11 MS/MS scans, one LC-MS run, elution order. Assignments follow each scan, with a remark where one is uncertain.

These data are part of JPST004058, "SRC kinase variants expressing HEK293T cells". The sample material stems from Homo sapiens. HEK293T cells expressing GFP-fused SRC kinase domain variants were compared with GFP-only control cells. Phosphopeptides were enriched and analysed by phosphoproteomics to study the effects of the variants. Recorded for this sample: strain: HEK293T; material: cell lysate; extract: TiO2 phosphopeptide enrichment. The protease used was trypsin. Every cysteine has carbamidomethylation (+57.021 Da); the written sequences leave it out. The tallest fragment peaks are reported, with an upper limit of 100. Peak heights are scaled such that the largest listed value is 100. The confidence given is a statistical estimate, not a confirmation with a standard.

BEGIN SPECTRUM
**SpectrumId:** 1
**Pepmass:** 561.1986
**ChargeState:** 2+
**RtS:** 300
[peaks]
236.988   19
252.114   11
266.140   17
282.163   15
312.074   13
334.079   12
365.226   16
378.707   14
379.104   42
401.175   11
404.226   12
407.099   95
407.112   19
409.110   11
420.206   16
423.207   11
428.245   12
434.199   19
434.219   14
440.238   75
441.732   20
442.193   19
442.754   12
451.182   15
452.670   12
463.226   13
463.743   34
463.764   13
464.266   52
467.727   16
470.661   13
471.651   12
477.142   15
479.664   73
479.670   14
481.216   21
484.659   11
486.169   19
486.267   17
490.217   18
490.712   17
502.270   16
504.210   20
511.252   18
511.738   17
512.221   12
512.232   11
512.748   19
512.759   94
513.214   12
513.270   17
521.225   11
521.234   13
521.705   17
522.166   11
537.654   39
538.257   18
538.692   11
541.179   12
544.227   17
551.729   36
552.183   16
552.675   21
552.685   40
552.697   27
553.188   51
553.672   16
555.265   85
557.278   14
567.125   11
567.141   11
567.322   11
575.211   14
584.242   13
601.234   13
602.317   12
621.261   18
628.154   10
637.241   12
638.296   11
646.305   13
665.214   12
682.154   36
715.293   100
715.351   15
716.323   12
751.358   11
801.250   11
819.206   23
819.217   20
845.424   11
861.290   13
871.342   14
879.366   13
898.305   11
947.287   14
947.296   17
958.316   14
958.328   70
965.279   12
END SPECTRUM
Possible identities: {"YY[Phospho]CDHQR": 0.98}
Mods: phosphorylation on Y2
Bond coverage: 6 of 6
Measured neutral mass: 1120.383 Da
Residues the ladder does not order: none
Identified fragments: 379.104 -> a2, 407.099 -> b2, 423.207 -> y3-NH3, 440.238 -> y3, 470.661 -> y6-H2O²⁺, 479.664 -> y6²⁺, 541.179 -> CDHQ internal, 552.183 -> p-H2O²⁺, 552.685 -> p-NH3²⁺, 553.188 -> p-NH3²⁺ 13C, 555.265 -> y4, 567.125 -> b3, 682.154 -> b4, 715.293 -> y5, 819.217 -> b5, 947.287 -> b6, 958.328 -> y6

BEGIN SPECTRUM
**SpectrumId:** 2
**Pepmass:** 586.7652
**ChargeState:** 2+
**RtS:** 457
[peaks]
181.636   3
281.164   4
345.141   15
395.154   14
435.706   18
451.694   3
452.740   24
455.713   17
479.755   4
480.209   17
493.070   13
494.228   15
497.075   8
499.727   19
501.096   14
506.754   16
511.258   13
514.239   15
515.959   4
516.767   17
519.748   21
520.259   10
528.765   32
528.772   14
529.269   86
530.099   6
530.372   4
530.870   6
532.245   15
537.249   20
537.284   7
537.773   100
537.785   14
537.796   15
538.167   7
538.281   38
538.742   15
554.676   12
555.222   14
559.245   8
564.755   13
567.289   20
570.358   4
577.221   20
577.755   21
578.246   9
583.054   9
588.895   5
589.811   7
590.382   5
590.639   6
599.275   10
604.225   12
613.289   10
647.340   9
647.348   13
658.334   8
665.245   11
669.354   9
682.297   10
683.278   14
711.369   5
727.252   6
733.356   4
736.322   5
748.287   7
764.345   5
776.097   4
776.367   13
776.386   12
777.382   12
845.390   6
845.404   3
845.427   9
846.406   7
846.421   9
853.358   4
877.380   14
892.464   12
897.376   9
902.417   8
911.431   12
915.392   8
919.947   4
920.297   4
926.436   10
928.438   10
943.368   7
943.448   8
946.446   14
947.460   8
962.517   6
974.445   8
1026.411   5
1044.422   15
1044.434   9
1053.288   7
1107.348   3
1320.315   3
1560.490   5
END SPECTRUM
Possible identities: {"KTS[Phospho]EGVTNEK": 0.80, "KT[Phospho]SEGVTNEK": 0.15}
Measured neutral mass: 1171.516 Da
Identified fragments under the best match: 537.773 -> p-H3PO4²⁺, 577.755 -> p-H2O²⁺, 578.246 -> p-NH3²⁺, 647.340 -> y6, 665.245 -> b6-NH3, 776.386 -> y7, 845.404 -> y8-H3PO4, 897.376 -> b8, 928.438 -> b9-H3PO4, 943.368 -> y8, 946.446 -> y9-H3PO4, 1026.411 -> b9, 1044.422 -> y9

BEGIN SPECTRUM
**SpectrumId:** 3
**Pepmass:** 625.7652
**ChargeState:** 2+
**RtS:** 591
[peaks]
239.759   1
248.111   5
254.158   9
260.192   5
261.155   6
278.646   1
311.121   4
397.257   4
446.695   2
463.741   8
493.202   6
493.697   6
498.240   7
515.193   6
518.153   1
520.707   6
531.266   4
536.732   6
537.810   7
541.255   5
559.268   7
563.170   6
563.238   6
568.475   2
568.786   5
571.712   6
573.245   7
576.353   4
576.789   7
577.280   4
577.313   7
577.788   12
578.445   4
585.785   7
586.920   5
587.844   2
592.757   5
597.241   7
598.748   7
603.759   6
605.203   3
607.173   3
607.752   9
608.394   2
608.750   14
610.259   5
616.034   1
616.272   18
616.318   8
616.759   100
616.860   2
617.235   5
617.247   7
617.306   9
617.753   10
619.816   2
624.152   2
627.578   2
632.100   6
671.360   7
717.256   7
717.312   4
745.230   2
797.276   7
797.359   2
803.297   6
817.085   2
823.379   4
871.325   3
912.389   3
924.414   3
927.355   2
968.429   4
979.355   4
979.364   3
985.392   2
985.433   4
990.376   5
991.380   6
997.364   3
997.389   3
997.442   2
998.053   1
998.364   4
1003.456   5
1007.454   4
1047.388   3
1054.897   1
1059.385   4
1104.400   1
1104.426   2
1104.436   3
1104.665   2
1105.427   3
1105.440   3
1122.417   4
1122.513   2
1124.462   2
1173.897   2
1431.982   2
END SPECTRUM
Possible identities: {"RPSSMY[Phospho]STGGK": 0.95}
Mods: phosphorylation on Y6
Bond coverage: 5 of 10
Measured neutral mass: 1249.516 Da
Residues the ladder does not order: R1-P2, S3-M5, Y6-T8
Identified fragments: 254.158 -> b2, 261.155 -> y3, 515.193 -> b9-H2O²⁺, 531.266 -> a5, 541.255 -> b5-H2O, 559.268 -> b5, 616.759 -> p-H2O²⁺, 617.247 -> p-NH3²⁺, 617.753 -> p-NH3²⁺ 13C, 871.325 -> b7-H2O, 979.355 -> y9-H2O, 990.376 -> b8, 991.380 -> b8 13C, 997.364 -> y9, 1047.388 -> b9, 1104.426 -> b10

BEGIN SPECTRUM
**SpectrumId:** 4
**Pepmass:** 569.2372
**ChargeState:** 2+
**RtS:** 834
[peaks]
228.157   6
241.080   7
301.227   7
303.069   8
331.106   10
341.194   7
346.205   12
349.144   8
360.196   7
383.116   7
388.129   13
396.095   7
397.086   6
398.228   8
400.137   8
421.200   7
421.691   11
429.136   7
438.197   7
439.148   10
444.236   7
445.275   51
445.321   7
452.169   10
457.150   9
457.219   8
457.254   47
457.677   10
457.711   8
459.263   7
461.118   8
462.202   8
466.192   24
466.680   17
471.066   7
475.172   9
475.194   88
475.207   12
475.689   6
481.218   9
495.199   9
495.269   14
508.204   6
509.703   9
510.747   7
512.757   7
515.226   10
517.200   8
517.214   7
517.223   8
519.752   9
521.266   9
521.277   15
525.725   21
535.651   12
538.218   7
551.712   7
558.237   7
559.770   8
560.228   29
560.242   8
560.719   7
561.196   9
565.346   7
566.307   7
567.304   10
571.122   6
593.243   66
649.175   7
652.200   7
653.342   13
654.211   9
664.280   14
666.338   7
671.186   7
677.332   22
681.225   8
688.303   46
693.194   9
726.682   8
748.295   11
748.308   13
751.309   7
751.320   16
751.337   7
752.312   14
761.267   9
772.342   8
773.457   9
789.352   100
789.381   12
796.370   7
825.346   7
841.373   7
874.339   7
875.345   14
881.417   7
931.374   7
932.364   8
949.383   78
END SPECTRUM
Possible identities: {"STCTY[Phospho]VGAAK": 0.99}
Mods: phosphorylation on Y5
Bond coverage: 5 of 9
Measured neutral mass: 1136.460 Da
Residues the ladder does not order: S1-T2, G7-K10
Identified fragments: 331.106 -> b3-H2O, 346.205 -> y4, 445.275 -> y5, 466.192 -> y8-H2O²⁺, 466.680 -> y8-NH3²⁺, 475.194 -> y8²⁺, 517.200 -> y9-NH3²⁺, 560.228 -> p-H2O²⁺, 560.719 -> p-NH3²⁺, 688.303 -> y6, 693.194 -> b5, 789.352 -> y7, 931.374 -> y8-H2O, 932.364 -> y8-NH3, 949.383 -> y8

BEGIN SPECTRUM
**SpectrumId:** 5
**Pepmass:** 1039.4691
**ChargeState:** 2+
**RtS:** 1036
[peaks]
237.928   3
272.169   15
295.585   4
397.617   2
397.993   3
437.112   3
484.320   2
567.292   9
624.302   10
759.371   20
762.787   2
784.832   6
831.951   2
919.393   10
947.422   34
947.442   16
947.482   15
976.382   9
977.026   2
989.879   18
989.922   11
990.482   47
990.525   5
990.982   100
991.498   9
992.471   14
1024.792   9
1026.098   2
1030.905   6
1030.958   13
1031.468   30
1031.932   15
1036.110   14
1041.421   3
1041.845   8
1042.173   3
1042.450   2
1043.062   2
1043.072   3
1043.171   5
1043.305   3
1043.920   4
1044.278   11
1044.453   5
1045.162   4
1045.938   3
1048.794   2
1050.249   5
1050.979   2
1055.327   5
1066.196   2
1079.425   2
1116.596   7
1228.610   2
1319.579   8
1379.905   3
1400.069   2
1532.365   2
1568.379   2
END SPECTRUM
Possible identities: {"SPPREGS[Phospho]QGELTPANSQSR": 0.60, "SPPREGSQGELT[Phospho]PANSQSR": 0.25}
Measured neutral mass: 2076.924 Da
Identified fragments under the best match: 567.292 -> b5, 624.302 -> b6, 759.371 -> y7, 947.422 -> y17²⁺, 976.382 -> b9, 990.482 -> p-H3PO4²⁺, 990.982 -> p-H3PO4²⁺ 13C, 1030.958 -> p-NH3²⁺, 1031.468 -> p-NH3²⁺ 13C, 1319.579 -> b12

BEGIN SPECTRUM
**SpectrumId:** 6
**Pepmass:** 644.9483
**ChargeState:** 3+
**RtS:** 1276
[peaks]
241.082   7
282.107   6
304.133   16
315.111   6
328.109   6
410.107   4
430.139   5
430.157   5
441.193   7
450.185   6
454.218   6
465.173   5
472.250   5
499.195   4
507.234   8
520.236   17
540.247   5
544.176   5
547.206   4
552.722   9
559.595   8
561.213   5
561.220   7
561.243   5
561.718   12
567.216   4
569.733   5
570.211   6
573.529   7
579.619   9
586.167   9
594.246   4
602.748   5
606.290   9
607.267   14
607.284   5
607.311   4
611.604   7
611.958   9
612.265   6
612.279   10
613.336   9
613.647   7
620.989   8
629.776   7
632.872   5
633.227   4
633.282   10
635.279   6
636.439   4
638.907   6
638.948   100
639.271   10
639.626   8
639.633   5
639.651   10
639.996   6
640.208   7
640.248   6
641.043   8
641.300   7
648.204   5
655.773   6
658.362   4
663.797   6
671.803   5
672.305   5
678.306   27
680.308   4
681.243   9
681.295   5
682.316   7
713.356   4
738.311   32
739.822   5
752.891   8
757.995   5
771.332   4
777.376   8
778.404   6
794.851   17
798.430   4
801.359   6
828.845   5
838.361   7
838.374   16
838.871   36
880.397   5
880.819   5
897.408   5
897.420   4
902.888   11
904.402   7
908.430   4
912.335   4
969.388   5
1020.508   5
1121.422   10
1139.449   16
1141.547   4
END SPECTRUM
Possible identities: {"QESLDRPSY[Phospho]VASEESR": 0.99}
Mods: phosphorylation on Y9
Bond coverage: 9 of 15
Measured neutral mass: 1931.823 Da
Residues the ladder does not order: D5-R6, P7-Y9, E13-R16
Identified fragments: 241.082 -> b2-NH3, 304.133 -> y5²⁺, 328.109 -> b3-NH3, 430.139 -> SY[Phospho]V internal, 441.193 -> b4-NH3, 472.250 -> SLDR internal, 520.236 -> y4, 569.733 -> b9-H2O²⁺, 602.748 -> y10²⁺, 607.267 -> y5, 638.948 -> p-H2O³⁺, 639.271 -> p-NH3³⁺, 663.797 -> b11²⁺, 678.306 -> y6, 738.311 -> y12²⁺, 777.376 -> y7, 794.851 -> y13²⁺, 838.374 -> y14²⁺, 902.888 -> y15²⁺, 1139.449 -> b9-NH3

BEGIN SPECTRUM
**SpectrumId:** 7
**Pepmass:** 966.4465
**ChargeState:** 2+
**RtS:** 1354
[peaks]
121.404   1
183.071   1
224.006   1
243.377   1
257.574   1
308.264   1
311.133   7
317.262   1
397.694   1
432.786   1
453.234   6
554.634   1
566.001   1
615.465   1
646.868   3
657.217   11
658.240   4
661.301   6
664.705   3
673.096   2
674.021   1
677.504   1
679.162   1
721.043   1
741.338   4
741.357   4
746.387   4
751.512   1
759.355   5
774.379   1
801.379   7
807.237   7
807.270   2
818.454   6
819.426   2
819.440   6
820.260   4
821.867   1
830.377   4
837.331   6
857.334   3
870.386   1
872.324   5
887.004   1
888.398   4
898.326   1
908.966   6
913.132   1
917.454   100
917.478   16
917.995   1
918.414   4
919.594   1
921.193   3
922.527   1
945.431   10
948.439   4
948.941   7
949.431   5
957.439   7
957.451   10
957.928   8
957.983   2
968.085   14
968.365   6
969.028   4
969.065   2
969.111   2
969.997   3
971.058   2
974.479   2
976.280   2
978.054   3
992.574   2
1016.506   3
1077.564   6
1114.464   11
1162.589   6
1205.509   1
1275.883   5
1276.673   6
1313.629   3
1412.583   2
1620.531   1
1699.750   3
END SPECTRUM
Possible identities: {"T[Phospho]TASSELSEKPAESVTSK": 0.70, "TTAS[Phospho]SELSEKPAESVTSK": 0.10, "TT[Phospho]ASSELSEKPAESVTSK": 0.10}
Measured neutral mass: 1930.878 Da
Identified fragments under the best match: 657.217 -> b6, 746.387 -> y14²⁺, 759.355 -> b8-H3PO4, 857.334 -> b8, 888.398 -> b9-H3PO4, 917.454 -> p-H3PO4²⁺, 957.439 -> p-H2O²⁺, 957.928 -> p-NH3²⁺, 968.365 -> b9-H2O, 1016.506 -> b10-H3PO4, 1114.464 -> b10, 1162.589 -> y11, 1313.629 -> b13-H3PO4

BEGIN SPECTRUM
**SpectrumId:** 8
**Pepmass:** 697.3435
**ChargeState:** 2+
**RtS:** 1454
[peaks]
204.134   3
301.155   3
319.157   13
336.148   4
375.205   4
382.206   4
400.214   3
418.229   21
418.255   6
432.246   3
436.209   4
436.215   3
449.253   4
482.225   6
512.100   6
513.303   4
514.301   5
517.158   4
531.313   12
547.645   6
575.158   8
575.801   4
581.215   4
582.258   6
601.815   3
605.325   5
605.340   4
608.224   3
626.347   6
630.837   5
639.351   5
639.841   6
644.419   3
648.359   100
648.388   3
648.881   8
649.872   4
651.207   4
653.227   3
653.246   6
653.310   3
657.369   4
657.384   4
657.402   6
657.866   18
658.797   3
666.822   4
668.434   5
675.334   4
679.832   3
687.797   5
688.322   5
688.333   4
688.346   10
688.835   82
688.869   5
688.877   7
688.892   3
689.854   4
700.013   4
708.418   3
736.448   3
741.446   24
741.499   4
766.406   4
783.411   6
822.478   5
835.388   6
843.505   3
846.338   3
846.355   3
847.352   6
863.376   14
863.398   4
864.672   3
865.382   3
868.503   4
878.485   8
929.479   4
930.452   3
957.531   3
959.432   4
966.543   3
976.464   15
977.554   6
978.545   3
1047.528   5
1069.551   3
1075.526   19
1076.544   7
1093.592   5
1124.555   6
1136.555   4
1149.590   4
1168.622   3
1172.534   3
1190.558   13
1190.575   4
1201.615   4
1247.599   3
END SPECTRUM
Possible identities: {"NRSNT[Phospho]PILVDGK": 0.75, "NRS[Phospho]NTPILVDGK": 0.20}
Measured neutral mass: 1392.672 Da
Identified fragments under the best match: 204.134 -> y2, 301.155 -> y3-H2O, 319.157 -> y3, 400.214 -> y4-H2O, 418.229 -> y4, 513.303 -> y5-H2O, 531.313 -> y5, 648.359 -> p-H3PO4²⁺, 653.246 -> b5, 688.346 -> p-H2O²⁺, 688.835 -> p-NH3²⁺, 741.446 -> y7, 846.355 -> b7-NH3, 863.376 -> b7, 878.485 -> b8-H3PO4, 959.432 -> b8-NH3, 976.464 -> b8, 977.554 -> b9-H3PO4, 1047.528 -> a9, 1075.526 -> b9, 1149.590 -> b11-H3PO4, 1172.534 -> b10-H2O, 1190.558 -> b10

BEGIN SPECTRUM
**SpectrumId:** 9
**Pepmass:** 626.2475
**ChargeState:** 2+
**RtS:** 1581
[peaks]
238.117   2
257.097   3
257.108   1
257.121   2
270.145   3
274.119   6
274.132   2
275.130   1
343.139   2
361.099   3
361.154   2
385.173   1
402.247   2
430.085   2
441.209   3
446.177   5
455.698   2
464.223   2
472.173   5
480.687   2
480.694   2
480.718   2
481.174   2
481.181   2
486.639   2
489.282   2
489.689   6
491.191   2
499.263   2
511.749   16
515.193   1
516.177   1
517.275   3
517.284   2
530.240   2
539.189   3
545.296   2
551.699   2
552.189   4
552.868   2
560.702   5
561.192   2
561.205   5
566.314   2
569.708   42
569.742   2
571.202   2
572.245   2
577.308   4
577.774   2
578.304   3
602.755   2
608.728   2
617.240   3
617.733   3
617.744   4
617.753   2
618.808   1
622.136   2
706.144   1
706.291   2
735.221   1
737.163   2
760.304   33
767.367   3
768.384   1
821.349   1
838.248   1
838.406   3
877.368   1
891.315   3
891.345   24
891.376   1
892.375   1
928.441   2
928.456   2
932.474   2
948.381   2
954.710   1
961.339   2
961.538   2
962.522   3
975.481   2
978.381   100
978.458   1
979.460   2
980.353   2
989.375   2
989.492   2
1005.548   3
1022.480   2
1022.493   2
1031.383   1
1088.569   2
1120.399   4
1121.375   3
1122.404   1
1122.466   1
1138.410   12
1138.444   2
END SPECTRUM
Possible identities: {"ICSMY[Phospho]DNLR": 0.99}
Mods: phosphorylation on Y5
Bond coverage: 6 of 8
Measured neutral mass: 1250.480 Da
Residues the ladder does not order: N7-R9
Identified fragments: 274.119 -> b2, 361.154 -> b3, 402.247 -> y3, 446.177 -> y6²⁺, 480.687 -> y7-H2O²⁺, 481.181 -> y7-NH3²⁺, 489.689 -> y7²⁺, 499.263 -> y4-H2O, 517.275 -> y4, 560.702 -> y8-H2O²⁺, 561.192 -> y8-NH3²⁺, 561.205 -> y8-H2O²⁺ 13C, 569.708 -> y8²⁺, 617.240 -> p-H2O²⁺, 617.733 -> p-NH3²⁺, 735.221 -> b5, 760.304 -> y5, 891.345 -> y6, 978.381 -> y7, 1120.399 -> y8-H2O, 1121.375 -> y8-NH3, 1138.410 -> y8

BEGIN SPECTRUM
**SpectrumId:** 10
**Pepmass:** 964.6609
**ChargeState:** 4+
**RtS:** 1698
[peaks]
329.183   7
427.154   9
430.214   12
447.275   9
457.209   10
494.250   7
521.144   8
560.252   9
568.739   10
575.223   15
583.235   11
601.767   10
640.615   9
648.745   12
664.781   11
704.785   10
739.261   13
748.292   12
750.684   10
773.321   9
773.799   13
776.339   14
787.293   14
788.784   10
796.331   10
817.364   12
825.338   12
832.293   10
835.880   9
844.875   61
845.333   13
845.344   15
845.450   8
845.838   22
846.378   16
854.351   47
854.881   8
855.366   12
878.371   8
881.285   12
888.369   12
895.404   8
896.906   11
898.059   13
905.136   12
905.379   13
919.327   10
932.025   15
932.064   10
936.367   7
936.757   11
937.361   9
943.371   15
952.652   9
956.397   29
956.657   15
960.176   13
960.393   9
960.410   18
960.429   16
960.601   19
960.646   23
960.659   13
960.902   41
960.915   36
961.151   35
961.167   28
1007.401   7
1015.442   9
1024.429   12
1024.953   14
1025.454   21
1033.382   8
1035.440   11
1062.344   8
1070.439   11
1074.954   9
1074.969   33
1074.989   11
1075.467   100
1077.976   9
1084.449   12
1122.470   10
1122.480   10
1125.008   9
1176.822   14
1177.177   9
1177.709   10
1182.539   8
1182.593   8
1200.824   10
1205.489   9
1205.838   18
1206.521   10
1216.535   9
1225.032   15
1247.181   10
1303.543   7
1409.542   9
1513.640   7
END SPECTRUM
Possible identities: {"QISY[Phospho]NYSDLDQSNVTEETPEGEEHHPVADTENK": 0.70, "QISYNY[Phospho]SDLDQSNVTEETPEGEEHHPVADTENK": 0.20}
Measured neutral mass: 3854.614 Da
Identified fragments under the best match: 329.183 -> b3, 832.293 -> b6-NH3, 835.880 -> y15-H2O²⁺, 844.875 -> y15²⁺, 895.404 -> y16²⁺, 898.059 -> y24³⁺, 919.327 -> b7-NH3, 936.367 -> b7, 960.410 -> p-NH3⁴⁺, 1015.442 -> y18-H2O²⁺, 1024.429 -> y18²⁺, 1033.382 -> b8-H2O, 1074.969 -> y19²⁺, 1122.470 -> b29³⁺, 1205.489 -> y31³⁺, 1216.535 -> y22-NH3²⁺, 1225.032 -> y22²⁺

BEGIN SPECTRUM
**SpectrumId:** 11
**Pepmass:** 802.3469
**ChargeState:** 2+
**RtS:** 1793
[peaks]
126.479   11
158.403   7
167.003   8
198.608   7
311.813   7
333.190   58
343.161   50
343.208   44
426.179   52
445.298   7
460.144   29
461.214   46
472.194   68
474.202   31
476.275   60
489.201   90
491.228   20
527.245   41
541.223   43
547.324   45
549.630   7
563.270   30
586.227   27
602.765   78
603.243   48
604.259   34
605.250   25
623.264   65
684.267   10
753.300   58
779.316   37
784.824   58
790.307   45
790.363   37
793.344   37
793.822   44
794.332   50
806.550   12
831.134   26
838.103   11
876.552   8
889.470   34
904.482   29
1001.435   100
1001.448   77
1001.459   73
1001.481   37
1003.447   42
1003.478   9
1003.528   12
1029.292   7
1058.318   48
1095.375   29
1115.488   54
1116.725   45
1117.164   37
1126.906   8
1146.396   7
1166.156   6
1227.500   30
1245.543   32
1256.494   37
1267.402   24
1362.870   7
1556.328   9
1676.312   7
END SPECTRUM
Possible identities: {"MEVENPNY[Phospho]ALTSR": 0.90}
Mods: phosphorylation on Y8
Bond coverage: 5 of 12
Measured neutral mass: 1602.679 Da
Residues the ladder does not order: M1-E4, P6-N7, L10-R13
Identified fragments: 343.161 -> VEN internal, 476.275 -> y4, 489.201 -> b4, 547.324 -> y5, 586.227 -> b5-NH3, 603.243 -> b5, 790.363 -> y6, 793.344 -> p-H2O²⁺, 793.822 -> p-NH3²⁺, 1001.448 -> y8, 1115.488 -> y9, 1227.500 -> y10-NH3